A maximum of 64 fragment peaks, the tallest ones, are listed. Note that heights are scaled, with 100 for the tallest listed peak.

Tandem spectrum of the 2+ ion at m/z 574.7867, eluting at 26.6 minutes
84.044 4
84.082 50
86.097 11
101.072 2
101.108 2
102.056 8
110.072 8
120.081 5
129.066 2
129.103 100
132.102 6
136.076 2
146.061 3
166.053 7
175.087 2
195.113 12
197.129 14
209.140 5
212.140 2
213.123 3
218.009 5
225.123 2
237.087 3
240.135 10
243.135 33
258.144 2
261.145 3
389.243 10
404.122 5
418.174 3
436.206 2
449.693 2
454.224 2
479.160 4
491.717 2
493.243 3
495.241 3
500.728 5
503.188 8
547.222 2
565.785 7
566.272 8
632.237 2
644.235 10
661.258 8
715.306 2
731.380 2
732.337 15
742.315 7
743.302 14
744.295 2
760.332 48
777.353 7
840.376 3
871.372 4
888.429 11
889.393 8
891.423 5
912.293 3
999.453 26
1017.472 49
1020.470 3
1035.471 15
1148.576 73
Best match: KEQENMKEL
Reliability: 0.99
Mods: none; Molecular formula: C47H81N13O18S; Calculated mass: 1147.5543 Da; Precursor mass error: +3.9 ppm; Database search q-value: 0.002; Measured neutral mass: 1147.559 Da
Assigned peaks:
* 84.082 = Imm-K-NH3
* 1017.472 = b_8
* 760.332 = b_6
* 243.135 = y_2-H2O
* 999.453 = b_8-H2O
* 732.337 = a_6
* 743.302 = b_6-NH3
* 888.429 = b_7
* 86.097 = Imm-L/I
* 240.135 = b_2-H2O
* 389.243 = y_3
* 102.056 = Imm-E
* 566.272 = p-NH3²⁺
* 742.315 = b_6-H2O
* 565.785 = p-H2O²⁺
* 132.102 = y_1
* 500.728 = b_8-NH3²⁺
* 891.423 = y_7
* 84.044 = Imm-E-H2O
* 261.145 = y_2
* 1020.470 = y_8
* 258.144 = b_2
* 101.072 = Imm-Q
* 436.206 = b_7-NH3²⁺
* 101.108 = a_1

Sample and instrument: The sample was obtained from Homo sapiens. The sample: extract: MHC class I immunoprecipitated peptides. Sample preparation did not include digestion with a protease. The measurements were made on orbitrap.